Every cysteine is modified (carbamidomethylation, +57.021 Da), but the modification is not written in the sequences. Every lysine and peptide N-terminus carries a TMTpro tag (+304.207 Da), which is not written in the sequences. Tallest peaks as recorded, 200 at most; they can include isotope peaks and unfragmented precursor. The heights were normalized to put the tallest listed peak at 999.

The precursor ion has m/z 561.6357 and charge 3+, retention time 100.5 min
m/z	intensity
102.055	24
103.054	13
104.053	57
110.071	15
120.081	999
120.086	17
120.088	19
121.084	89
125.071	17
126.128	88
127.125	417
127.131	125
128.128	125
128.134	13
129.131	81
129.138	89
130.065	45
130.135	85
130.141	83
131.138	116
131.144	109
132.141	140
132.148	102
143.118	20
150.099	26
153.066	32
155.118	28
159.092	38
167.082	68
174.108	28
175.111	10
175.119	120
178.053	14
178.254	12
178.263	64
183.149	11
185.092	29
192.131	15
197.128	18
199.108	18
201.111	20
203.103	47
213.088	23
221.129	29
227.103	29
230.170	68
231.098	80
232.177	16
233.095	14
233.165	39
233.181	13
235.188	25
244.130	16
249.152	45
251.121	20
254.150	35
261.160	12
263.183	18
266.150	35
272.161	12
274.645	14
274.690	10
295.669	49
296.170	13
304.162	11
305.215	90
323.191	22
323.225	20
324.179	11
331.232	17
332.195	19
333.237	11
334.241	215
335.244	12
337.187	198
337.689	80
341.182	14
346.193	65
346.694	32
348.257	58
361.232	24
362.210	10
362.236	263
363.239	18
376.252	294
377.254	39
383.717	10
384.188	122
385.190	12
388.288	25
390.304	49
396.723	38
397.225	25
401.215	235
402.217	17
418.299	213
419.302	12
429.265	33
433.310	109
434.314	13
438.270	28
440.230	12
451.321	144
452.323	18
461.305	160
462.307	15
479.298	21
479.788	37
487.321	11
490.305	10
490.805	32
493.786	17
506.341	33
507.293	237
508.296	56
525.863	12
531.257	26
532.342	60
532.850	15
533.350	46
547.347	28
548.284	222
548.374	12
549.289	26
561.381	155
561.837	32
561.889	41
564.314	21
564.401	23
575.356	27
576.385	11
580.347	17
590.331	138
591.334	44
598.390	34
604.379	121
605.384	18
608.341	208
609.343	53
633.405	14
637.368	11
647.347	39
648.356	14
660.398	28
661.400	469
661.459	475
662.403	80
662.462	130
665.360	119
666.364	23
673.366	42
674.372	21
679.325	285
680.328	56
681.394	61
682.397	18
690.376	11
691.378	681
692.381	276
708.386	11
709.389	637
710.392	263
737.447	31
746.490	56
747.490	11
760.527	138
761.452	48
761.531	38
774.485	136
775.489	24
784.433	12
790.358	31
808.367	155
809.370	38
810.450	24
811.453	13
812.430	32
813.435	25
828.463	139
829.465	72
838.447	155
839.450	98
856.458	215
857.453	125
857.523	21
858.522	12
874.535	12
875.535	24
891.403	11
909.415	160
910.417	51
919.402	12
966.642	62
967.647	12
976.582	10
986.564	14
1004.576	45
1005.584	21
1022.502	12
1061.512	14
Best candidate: LWGLTEMFPER - 99%
Modifications: only the fixed ones
Theoretical neutral mass: 1681.8823 Da
Matched intensity: 40%
Backbone bonds with an ion: 10 of 10
From protein: Mitochondrial import receptor subunit TOM22 homolog (Tomm22, Q9CPQ3)
Protein positions: 48-58
Neutral mass: 1681.885 Da
Peak labels: imm(F) (120.081), b(3) (661.400), tag reporter (127.125), y(5) (679.325), y(3) (401.215), y(4) (548.284), b(1) (418.299), y(7) (909.415), y(6) (808.367), tag reporter (132.141), b(4) (774.485), tag reporter (128.128), tag reporter (127.131), y(3)-NH3 (384.188), b(2) (604.379), y(1) (175.119), tag reporter (131.138), tag reporter (131.144), tag reporter (132.148), intact tag (305.215), imm(F) 13C (121.084), tag reporter (129.138), tag reporter (126.128), tag reporter (130.135), tag reporter (130.141), tag reporter (129.131), b(3) 13C (662.403), imm(M) (104.053), a(4) (746.490), y(5) 13C (680.328), y(7) 13C (910.417), a(1) (390.304), b(6) (1004.576), imm(W) (159.092), y(6) 13C (809.370), internal GLT-H2O (254.150), y(6)-H2O (790.358), y(4)-NH3 (531.257), y(4) 13C (549.289), imm(E) (102.055), b(4) 13C (775.489), b(5) (875.535), b(6) 13C (1005.584), b(5)-H2O (857.523), y(3)++ (201.111), b(2) 13C (605.384), y(3) 13C (402.217), b(6)-H2O (986.564), y(4)++ (274.645), a(3) (633.405), y(9)-H2O (1061.512), tag reporter (128.134), internal GLT (272.161), b(5)-H2O 13C (858.522), b(1) 13C (419.302), y(3)-NH3 13C (385.190), y(8) (1022.502), y(2) (304.162), y(7)-H2O (891.403), a(2) (576.385), a(4) 13C (747.490), a(6) (976.582)

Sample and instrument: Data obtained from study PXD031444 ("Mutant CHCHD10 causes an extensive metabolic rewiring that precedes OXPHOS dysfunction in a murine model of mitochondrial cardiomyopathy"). Sample: Mus musculus. Conditions of this sample: material: heart. Proteolysis was carried out with trypsin. Spectra were acquired by HCD fragmentation; the instrument was Orbitrap Fusion Lumos.